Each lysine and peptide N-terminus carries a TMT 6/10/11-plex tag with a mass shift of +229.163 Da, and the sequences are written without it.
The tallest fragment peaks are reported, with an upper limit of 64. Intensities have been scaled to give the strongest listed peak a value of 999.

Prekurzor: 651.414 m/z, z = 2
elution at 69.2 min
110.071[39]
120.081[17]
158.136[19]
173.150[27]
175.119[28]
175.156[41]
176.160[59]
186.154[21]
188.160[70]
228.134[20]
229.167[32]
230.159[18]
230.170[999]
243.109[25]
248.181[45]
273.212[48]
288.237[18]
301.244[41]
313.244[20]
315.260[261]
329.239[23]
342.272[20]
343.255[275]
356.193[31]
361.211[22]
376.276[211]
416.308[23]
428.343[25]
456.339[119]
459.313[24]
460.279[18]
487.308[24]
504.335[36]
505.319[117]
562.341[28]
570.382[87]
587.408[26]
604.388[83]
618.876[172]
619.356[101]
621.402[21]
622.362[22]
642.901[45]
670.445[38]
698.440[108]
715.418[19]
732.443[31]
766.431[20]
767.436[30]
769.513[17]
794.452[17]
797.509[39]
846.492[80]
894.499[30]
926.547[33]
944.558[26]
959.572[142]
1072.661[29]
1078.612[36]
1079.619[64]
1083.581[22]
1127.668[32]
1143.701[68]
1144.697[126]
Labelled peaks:
m/z 230.17: cleaved tag
m/z 315.26: a1
m/z 343.26: b1
m/z 356.19: LNQ internal
m/z 376.28: y1
m/z 428.34: a2
m/z 456.34: b2
m/z 487.31: y2-H2O
m/z 505.32: y2
m/z 570.38: b3
m/z 604.39: y3
m/z 642.90: prec-NH3++
m/z 670.45: a4
m/z 698.44: b4
m/z 715.42: y4-NH3
m/z 732.44: y4
m/z 769.51: a5
m/z 797.51: b5
m/z 846.49: y5
m/z 926.55: b6
m/z 959.57: y6
Top candidate: ILNQVEK
Certainty: 99%
Formula: C53[13C]8H106N12[15N]2O16
Monoisotopic mass: 1300.8120 Da
Intensity explained: 63%
Cleavages seen: 6 of 6
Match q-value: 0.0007
Protein: Rap guanine nucleotide exchange factor 2 (RAPGEF2, Q9Y4G8)
Position in protein: 234-240
Neutral mass: 1300.813 Da
Residues the ladder does not order: none

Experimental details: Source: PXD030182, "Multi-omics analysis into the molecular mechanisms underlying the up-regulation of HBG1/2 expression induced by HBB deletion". Biological source: Homo sapiens. The proteins were cleaved with trypsin. Fragment spectra were generated by HCD and measured on LTQ Orbitrap.